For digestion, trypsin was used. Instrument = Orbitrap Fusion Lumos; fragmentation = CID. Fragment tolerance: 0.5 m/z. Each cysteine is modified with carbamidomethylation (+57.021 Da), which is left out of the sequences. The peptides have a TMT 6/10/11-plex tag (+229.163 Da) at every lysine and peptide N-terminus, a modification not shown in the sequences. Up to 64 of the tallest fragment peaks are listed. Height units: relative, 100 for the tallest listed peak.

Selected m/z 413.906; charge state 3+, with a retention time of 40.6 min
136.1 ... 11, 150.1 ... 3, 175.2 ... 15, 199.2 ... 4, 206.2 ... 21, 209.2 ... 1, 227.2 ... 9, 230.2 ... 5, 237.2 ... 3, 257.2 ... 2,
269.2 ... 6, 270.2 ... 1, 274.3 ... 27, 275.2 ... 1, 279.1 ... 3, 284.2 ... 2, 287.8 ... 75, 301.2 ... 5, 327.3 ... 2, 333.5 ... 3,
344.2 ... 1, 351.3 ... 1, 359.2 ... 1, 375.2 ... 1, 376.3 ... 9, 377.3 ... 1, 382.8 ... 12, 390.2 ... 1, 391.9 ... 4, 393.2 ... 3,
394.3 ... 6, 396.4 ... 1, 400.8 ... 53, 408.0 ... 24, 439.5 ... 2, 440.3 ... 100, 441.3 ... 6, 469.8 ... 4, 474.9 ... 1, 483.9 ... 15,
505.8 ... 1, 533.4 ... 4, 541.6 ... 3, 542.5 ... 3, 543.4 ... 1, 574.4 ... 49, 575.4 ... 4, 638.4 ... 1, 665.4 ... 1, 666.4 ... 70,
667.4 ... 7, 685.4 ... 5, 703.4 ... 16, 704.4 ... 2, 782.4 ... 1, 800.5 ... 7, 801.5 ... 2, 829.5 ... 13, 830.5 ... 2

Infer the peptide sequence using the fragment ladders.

For the precursor at m/z 413.906 in charge state 3+, the neutral mass is 1238.696 Da.

In the y series, reading runs from the C-terminus and begins at water plus a proton (19.018):
y1 175.2: +156.2 = R
y2 274.3: +99.1 = V
y4 574.4: +300.1 = a gap consistent with H + Y, or N + W
y5 703.4: +129.0 = E
y6 800.5: +97.1 = P
Subtracting the last y ion from MH+: 439.2 = a gap consistent with L/I + P, after taking off the terminal +229.16

b ions read from the N-terminal end; the starting point is a proton (1.007):
b2 440.3: +439.3 = a gap consistent with L/I + P, after taking off the terminal +229.16
b4 666.4: +226.1 = a gap consistent with E + P, or L/I + L/I
b5 829.5: +163.1 = Y
Difference between MH+ less water and the last b ion: 392.2 = a gap, not read here

From b 829.5, y 274.3 and the neutral mass: 136.9 = H

Sequence with mass gaps: <gap 439.3>PEYHVR.

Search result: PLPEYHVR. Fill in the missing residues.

439.3: [+229.1629]-PL, 439.300 by calculation
Whole peptide: calculated 1238.697 Da, measured 1238.696.

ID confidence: 99%
Interpreted peaks: 440.3 -> b2, 287.8 -> y4^2+, 666.4 -> b4, 400.8 -> y6^2+, 574.4 -> y4, 274.3 -> y2, 408.0 -> precursor-H2O^3+, 206.2 -> y3^2+, 703.4 -> y5, 483.9 -> b6^2+, 175.2 -> y1, 829.5 -> b5, 136.1 -> Imm-Y, 800.5 -> y6, 667.4 -> b4 M+1, 441.3 -> b2 M+1, 394.3 -> y3-NH3, 685.4 -> y5-H2O, 575.4 -> y4 M+1, 391.9 -> y6-H2O^2+, 533.4 -> b7^2+, 393.2 -> y3-H2O, 830.5 -> b5 M+1, 704.4 -> y5 M+1, 801.5 -> y6 M+1